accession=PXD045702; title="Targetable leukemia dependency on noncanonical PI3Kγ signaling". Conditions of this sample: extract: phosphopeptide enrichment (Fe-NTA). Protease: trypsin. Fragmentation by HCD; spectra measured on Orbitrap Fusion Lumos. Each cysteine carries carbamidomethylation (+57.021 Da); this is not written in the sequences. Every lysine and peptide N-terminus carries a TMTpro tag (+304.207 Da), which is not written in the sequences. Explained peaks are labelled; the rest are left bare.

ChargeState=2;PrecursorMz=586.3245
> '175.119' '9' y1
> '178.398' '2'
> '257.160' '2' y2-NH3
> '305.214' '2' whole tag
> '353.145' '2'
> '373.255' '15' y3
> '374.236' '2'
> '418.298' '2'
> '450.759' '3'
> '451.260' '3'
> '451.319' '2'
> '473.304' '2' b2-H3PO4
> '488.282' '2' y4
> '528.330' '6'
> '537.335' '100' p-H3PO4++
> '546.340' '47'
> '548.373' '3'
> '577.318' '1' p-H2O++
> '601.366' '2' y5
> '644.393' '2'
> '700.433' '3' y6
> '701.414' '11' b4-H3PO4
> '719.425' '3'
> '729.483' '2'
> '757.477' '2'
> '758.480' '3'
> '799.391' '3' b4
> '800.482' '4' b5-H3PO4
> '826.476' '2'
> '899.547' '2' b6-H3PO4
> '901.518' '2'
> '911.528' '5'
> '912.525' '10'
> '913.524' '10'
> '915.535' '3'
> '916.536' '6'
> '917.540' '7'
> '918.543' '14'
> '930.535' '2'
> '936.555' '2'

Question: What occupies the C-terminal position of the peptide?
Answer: Arginine, symbol R.

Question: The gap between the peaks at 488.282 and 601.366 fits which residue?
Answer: The difference is 113.084, which corresponds to leucine or isoleucine (L/I), residue mass 113.084.

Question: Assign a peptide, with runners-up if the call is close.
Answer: {"S[Phospho]VLDVVR": "99%"}

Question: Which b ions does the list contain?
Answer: b4.

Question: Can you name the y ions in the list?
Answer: y1, y3, y4, y5 and y6.

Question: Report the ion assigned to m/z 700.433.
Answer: That peak, m/z 700.433, is y6: the last 6 residues (VLDVVR), charge 1+.